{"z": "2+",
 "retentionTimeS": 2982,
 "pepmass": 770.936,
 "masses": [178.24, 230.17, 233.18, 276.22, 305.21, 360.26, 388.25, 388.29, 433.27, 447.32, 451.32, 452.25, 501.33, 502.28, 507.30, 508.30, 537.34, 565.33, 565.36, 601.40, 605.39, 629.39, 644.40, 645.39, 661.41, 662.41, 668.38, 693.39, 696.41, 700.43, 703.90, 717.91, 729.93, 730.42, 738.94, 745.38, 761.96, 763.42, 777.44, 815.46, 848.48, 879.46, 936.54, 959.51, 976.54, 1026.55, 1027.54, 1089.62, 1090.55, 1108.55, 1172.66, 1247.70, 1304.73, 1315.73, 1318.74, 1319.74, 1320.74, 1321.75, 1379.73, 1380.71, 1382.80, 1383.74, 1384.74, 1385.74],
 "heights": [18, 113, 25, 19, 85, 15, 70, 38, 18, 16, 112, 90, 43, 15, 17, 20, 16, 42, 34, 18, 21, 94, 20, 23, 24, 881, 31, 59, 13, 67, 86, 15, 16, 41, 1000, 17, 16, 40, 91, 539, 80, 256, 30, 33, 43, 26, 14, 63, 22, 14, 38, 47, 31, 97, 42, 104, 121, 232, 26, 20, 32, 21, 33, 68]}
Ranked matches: {"(tmtpro)-M(ox)LQADPNK(tmtpro)": 0.99}
Modified residues: a TMTpro tag on the N-terminus, oxidation on M1 and a TMTpro tag on K8 | Share of listed intensity explained: 69% | Bond coverage: 7 of 7 | Observed mass: 1539.857 Da
Assigned peaks:
451.32  y1+
565.36  y2+
662.41  y3+
777.44  y4+
848.48  y5+
976.54  y6+
1089.62  y7+
452.25  b1+
565.33  b2+
693.39  b3+
879.46  b5+
1090.55  b7+
644.40  y3-H2O+
645.39  y3-NH3+
959.51  y6-NH3+
501.33  b2-CH4SO+
629.39  b3-CH4SO+
700.43  b4-CH4SO+
815.46  b5-CH4SO+
1026.55  b7-CH4SO+
537.34  a2+
738.94  prec-CH4SO++
305.21  intact tag

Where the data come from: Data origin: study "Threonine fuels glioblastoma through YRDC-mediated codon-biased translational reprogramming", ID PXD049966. Source species: Homo sapiens. Sample details: strain: GSC456; material: glioblastoma stem cells; health: glioblastoma; fraction: 04. Proteolysis: trypsin. Fragmentation by HCD; spectra measured on Orbitrap Fusion Lumos.